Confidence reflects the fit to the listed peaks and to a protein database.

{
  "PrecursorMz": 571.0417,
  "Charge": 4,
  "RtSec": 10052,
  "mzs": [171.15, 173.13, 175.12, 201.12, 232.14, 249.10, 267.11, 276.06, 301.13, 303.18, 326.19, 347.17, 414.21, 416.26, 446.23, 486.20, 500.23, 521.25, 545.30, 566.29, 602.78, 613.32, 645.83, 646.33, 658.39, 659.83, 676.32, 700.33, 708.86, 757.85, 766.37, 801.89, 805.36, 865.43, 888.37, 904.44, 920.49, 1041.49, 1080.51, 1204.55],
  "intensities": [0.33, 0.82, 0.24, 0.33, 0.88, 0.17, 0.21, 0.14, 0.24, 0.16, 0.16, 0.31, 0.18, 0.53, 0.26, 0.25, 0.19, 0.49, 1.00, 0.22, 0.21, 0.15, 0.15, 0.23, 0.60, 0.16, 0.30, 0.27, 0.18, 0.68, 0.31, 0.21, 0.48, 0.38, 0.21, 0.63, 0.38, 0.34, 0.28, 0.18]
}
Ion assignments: [(175.12, "y1"), (232.14, "y2"), (347.17, "y3"), (446.23, "y4"), (676.32, "y6"), (805.36, "y7"), (904.44, "y8"), (1041.49, "y9"), (521.25, "y9(2+)"), (1204.55, "y10"), (602.78, "y10(2+)"), (708.86, "y12(2+)"), (766.37, "y13(2+)"), (801.89, "y14(2+)"), (566.29, "b5"), (865.43, "b8"), (757.85, "y13-NH3(2+)"), (171.15, "a2"), (249.10, "internal-EH-H2O"), (267.11, "internal-EH"), (301.13, "internal-YH"), (414.21, "internal-LYH")]
Likeliest peptide: VVEHTLADVLYHVETEVDGR 99%
Chemical formula: C100H157N27O34
Calculated mass: 2280.1386 Da
Precursor mass error: -0.4 ppm
Bond coverage: 13 of 19
Protein match: Set1/Ash2 histone methyltransferase complex subunit ASH2 (ASH2L, Q9UBL3)
Location: 602-621
Precursor neutral mass: 2280.138 Da

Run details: Organism(s): Homo sapiens. Recorded for this sample: strain: K562; treatment: none (nuclear proteome); extract: nuclear extract, FASP digest; method: label-free, SAX fractionation; fraction: SAX pH 3. Spectra were acquired by HCD fragmentation.